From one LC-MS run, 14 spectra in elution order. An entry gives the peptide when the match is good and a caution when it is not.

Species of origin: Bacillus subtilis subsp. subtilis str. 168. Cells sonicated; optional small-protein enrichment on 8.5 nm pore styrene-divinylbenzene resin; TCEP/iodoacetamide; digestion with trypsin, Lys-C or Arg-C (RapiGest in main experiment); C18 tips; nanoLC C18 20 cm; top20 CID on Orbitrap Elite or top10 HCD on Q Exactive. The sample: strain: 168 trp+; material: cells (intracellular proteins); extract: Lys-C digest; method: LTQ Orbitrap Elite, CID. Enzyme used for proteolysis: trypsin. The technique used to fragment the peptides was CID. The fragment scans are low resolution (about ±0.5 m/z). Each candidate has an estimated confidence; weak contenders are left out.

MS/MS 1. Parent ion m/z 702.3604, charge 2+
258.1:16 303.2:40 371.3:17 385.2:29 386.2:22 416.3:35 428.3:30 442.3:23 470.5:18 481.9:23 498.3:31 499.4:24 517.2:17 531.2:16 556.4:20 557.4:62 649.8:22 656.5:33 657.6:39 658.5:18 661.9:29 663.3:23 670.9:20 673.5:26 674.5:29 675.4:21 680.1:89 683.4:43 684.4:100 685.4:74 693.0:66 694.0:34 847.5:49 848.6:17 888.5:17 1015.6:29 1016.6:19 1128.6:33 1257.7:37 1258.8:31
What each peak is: 371.3 y(3)-H2O; 442.3 b(3); 481.9 y(8)(2+); 557.4 b(4); 847.5 y(7); 848.6 y(7) iso1; 1015.6 b(8); 1016.6 b(8) iso1; 1128.6 b(9); 1257.7 b(10); 1258.8 b(10) iso1
Assignment: RLD(+57.02)DTTQQIEK
P(correct): 40%
Other candidates: RLDD(+57.02)TTQQIEK 35%
Positional isomers that this scan does not fully resolve.

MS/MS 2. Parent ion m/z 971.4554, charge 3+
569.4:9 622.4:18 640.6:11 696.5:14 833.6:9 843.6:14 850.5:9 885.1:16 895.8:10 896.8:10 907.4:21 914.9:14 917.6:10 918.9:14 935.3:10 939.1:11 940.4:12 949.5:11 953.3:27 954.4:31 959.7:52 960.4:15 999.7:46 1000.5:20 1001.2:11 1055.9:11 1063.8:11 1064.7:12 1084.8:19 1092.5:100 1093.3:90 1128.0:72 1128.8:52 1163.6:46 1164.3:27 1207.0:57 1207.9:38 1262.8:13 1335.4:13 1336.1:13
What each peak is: 833.6 y(15)(2+); 843.6 y(7); 907.4 y(16)(2+); 953.3 b(10)-H2O; 954.4 b(10)-NH3; 999.7 y(18)(2+); 1063.8 y(19)(2+); 1128.0 y(21)(2+) or b(22)(2+); 1163.6 y(22)(2+); 1207.0 y(23)(2+); 1335.4 y(25)(2+)
Assignment: QNQQSAAGQ(+0.98)GQFGTEFASETNAQQVRK at M+1
P(correct): 25%

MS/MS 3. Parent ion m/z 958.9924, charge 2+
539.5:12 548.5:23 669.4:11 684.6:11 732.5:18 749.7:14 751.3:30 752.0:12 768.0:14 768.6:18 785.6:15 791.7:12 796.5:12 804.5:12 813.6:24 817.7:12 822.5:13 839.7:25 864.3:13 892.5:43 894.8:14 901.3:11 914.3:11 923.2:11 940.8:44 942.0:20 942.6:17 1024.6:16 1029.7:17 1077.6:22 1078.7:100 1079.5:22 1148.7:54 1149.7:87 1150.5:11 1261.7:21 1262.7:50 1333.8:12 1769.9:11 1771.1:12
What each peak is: 732.5 y(7); 768.0 y(15)(2+); 768.6 b(8); 817.7 y(16)(2+); 822.5 b(9)-NH3; 839.7 b(9); 892.5 y(8); 1078.7 y(10); 1079.5 y(10) iso1; 1149.7 y(11); 1150.5 y(11) iso1; 1262.7 y(12); 1333.8 y(13)
Assignment: AVIVNSAIAN(+0.98)AC(+57.02)TGEQGLK
P(correct): 85%
Other candidates: AVIVNSAIANAC(+57.02)TGEQ(+0.98)GLK 5%
Positional isomers that this scan does not fully resolve.
Chemical formula: C80H137N23O29S | Precursor error: +1.5 ppm | Share of listed intensity explained: 47%

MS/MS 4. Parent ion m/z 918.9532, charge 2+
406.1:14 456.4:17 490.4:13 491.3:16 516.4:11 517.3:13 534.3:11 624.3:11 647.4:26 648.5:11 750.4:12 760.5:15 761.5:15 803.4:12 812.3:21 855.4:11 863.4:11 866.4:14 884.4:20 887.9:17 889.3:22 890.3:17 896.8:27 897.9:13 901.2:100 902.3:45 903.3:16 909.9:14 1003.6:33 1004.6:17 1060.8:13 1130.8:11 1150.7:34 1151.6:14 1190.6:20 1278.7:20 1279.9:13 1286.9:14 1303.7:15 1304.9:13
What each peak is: 406.1 y(3); 516.4 y(4)-H2O; 517.3 y(4)-NH3; 534.3 y(4); 647.4 y(5); 648.5 y(5) iso1; 760.5 y(6); 761.5 y(12)(2+); 909.9 p-H2O(2+); 1003.6 y(8); 1004.6 y(8) iso1; 1150.7 y(9); 1151.6 y(9) iso1; 1190.6 b(10); 1278.7 y(10); 1279.9 y(10) iso1; 1303.7 b(11); 1304.9 b(11) iso1
Assignment: ITTNEQFNELIQSD(+57.02)K
P(correct): 70%

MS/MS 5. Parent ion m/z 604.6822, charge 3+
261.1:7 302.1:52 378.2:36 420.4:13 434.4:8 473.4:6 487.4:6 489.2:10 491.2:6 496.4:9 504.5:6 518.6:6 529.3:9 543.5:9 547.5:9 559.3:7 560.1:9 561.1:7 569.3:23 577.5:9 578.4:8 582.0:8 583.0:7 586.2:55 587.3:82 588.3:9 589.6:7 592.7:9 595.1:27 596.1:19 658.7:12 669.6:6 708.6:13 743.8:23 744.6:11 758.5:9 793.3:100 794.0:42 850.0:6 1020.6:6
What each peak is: 420.4 b(8)(2+); 487.4 y(8)(2+); 496.4 b(5) or y(13)(3+); 529.3 y(4); 595.1 b(6); 658.7 y(11)(2+); 708.6 y(12)(2+); 743.8 y(13)(2+); 793.3 y(14)(2+); 850.0 y(15)(2+)
Assignment: LIVAVVQ(+0.98)DQDSNRLLK
P(correct): 55%
Other candidates: LIVAVVQDQDSN(+0.98)RLLK 30%; LIVAVVQDQ(+0.98)DSNRLLK 10%
Positional isomers that this scan does not fully resolve.

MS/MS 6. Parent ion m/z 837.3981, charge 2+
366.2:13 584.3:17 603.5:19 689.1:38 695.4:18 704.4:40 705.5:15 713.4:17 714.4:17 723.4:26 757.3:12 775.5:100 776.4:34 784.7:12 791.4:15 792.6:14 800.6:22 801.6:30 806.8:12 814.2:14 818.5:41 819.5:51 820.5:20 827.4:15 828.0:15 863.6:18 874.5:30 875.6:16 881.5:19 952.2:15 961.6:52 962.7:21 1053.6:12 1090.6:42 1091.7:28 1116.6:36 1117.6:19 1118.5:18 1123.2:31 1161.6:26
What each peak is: 366.2 b(3); 584.3 b(5); 603.5 y(5); 695.4 b(6)-H2O; 704.4 y(6); 705.5 y(6) iso1; 713.4 b(6); 775.5 y(7); 776.4 y(7) iso1; 874.5 y(8); 875.6 y(8) iso1; 881.5 b(8)-H2O; 961.6 y(9); 962.7 y(9) iso1; 1090.6 y(10); 1091.7 y(10) iso1; 1161.6 y(11)
Assignment: SYDFAQ(+0.98)SVATDEVLK
P(correct): 99%
Chemical formula: C74H112N16O28 | Precursor error: -0.9 ppm | Share of listed intensity explained: 50%

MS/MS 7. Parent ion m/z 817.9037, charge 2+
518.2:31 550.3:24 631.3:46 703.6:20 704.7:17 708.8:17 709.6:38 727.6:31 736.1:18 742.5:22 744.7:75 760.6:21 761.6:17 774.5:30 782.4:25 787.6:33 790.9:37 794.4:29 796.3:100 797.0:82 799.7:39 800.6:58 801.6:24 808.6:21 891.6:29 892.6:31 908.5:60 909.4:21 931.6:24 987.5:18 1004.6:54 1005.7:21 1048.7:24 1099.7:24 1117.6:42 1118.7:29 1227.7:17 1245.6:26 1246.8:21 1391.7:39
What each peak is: 518.2 y(4); 631.3 y(5); 794.4 y(6); 908.5 y(7); 909.4 y(7) iso1; 987.5 b(10)-NH3; 1004.6 b(10); 1005.7 b(10) iso1; 1117.6 b(11); 1118.7 b(11) iso1; 1227.7 b(12)-H2O; 1245.6 b(12)
Assignment: IATVGDAVNYIQNQQ(+0.98)
P(correct): 40%
Other candidates: IATVGDAVNYIQNQ(+0.98)Q 25%; IATVGDAVNYIQN(+0.98)QQ 15%
Positional isomers that this scan does not fully resolve.

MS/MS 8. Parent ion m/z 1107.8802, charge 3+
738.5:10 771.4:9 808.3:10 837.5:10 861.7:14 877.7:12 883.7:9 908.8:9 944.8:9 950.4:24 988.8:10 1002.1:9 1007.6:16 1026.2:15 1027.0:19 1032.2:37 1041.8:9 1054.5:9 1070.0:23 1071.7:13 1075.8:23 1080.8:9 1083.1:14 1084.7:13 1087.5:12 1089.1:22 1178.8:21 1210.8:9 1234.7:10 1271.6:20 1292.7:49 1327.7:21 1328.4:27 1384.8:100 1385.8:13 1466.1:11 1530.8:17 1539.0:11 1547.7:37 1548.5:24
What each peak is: 738.5 y(6); 837.5 y(7); 950.4 y(8); 1007.6 b(18)(2+); 1032.2 y(27)(3+); 1070.0 y(28)(3+); 1071.7 b(19)(2+); 1084.7 b(10); 1292.7 b(23)(2+); 1328.4 b(24)(2+); 1384.8 b(25)(2+); 1466.1 b(26)(2+); 1530.8 b(27)(2+); 1547.7 y(27)(2+)
Assignment: NIPTSKSEKVMVQLDEVDQN(+0.98)DLVAIYENE
P(correct): 70%
Other candidates: NIPTSKSEKVMVQLDEVDQ(+0.98)NDLVAIYENE 15%

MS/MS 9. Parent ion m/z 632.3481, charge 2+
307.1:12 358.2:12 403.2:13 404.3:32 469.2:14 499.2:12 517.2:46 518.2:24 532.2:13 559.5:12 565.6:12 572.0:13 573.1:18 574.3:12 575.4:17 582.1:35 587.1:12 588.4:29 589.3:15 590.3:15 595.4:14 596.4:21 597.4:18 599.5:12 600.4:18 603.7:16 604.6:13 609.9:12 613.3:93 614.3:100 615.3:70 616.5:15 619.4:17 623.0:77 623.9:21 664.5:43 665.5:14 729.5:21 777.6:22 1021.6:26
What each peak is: 358.2 b(3); 404.3 y(4); 469.2 b(4)-H2O; 600.4 b(5); 623.0 p-H2O(2+); 664.5 y(6); 665.5 y(6) iso1; 777.6 y(7); 1021.6 y(9)
Assignment: Q(+0.98)IDELFLSAVK
P(correct): 98%
Chemical formula: C58H94N12O19 | Precursor error: +4.6 ppm | Share of listed intensity explained: 26%

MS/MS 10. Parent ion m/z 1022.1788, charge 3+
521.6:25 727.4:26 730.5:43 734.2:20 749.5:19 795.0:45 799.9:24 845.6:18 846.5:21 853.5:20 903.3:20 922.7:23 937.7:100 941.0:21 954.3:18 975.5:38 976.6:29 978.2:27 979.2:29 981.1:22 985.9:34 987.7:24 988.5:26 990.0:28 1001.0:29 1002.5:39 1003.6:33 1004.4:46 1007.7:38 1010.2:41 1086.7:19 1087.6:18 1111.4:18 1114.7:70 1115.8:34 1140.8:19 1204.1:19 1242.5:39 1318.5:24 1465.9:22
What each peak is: 727.4 a(7); 730.5 y(8); 799.9 b(15)(2+); 975.5 y(19)(2+); 1086.7 y(11); 1114.7 b(10); 1115.8 b(10) iso1; 1465.9 y(14)
Assignment: IGDGQQRFIVGPC(+57.02)AVESYEQVAEVAAAAK at M+1
P(correct): 25%
Other candidates: IGDGEQRFIVGPC(+57.02)AVESYEQVAEVAAAAK 15%

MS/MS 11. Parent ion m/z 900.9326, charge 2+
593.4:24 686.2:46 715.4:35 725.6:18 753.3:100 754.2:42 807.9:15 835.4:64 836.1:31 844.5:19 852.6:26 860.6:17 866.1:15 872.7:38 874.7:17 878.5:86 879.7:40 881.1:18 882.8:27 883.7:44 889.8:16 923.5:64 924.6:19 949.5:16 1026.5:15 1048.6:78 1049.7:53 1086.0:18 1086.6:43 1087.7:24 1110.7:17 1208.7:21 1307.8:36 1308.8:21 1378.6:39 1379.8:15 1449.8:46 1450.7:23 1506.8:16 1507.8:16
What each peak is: 593.4 y(6); 715.4 b(7); 753.3 y(7); 754.2 y(7) iso1; 852.6 y(8); 860.6 b(8)-H2O; 878.5 b(8); 923.5 y(9); 924.6 y(9) iso1; 949.5 b(9); 1048.6 b(10); 1049.7 b(10) iso1; 1086.6 y(10); 1087.7 y(10) iso1; 1208.7 b(11); 1307.8 b(12); 1308.8 b(12) iso1; 1378.6 b(13); 1379.8 b(13) iso1; 1449.8 b(14); 1450.7 b(14) iso1; 1506.8 b(15); 1507.8 b(15) iso1
Assignment: VTPSC(+57.02)GLYAVC(+57.02)VAAGYL
P(correct): 99%
Chemical formula: C80H125N19O24S2 | Precursor error: -4.4 ppm | Share of listed intensity explained: 65%

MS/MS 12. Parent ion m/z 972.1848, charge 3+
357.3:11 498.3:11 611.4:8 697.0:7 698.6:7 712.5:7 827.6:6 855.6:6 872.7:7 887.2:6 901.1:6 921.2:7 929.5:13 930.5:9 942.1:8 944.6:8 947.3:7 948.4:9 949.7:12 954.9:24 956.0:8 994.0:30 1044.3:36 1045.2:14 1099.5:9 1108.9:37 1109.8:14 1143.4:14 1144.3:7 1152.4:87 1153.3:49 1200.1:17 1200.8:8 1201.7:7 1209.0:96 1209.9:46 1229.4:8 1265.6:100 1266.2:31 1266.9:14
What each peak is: 357.3 y(3); 498.3 b(5); 611.4 b(6); 698.6 b(7); 827.6 b(8); 949.7 b(19)-H2O(2+); 994.0 y(19)(2+); 1044.3 y(20)(2+); 1108.9 y(21)(2+); 1152.4 y(22)(2+); 1209.0 y(23)(2+); 1265.6 y(24)(2+)
Assignment: DLGVIISETPAVSAAVYTQSHFQAAPIK at M+1
P(correct): 70%
Other candidates: DLGVIISETPAVSAAVYTQ(+0.98)SHFQAAPIK 10%; DLGVIISETPAVSAAVYTQSHFQ(+0.98)AAPIK 10%
Deamidation and a 13C precursor both add about 1 Da.

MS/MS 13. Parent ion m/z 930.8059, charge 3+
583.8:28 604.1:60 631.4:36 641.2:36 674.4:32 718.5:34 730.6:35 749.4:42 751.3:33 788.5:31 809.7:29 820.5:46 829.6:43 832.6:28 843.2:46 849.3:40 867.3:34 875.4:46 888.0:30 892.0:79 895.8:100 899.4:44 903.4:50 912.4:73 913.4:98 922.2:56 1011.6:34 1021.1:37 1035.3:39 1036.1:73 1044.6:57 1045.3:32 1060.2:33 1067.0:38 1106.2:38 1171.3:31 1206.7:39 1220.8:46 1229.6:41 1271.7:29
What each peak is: 631.4 b(6); 749.4 y(7); 788.5 y(16)(2+); 820.5 y(8); 903.4 y(19)(2+); 1021.1 b(22)(2+); 1044.6 y(22)(2+); 1206.7 y(12)
Assignment: ALFALDAPVSGGDIGAQN(+0.98)GTLAIM(+15.99)VGGEK at M+1
P(correct): 70%

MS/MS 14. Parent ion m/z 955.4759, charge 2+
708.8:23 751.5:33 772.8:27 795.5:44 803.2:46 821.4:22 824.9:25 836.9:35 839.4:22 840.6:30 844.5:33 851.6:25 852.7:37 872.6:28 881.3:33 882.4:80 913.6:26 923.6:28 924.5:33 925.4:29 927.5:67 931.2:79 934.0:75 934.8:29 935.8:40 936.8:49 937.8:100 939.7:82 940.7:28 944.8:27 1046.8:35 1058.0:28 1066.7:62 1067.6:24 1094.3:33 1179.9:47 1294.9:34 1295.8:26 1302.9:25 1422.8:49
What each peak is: 795.5 y(6); 844.5 b(8); 882.4 y(7); 1066.7 y(9); 1067.6 y(9) iso1; 1179.9 y(10); 1294.9 y(11); 1295.8 y(11) iso1; 1422.8 y(12)
Assignment: DTGTIQDLLASYQLEN(+0.98)K
P(correct): 60%
Other candidates: DTGTIQDLLASYQ(+0.98)LENK 20%
Positional isomers that this scan does not fully resolve.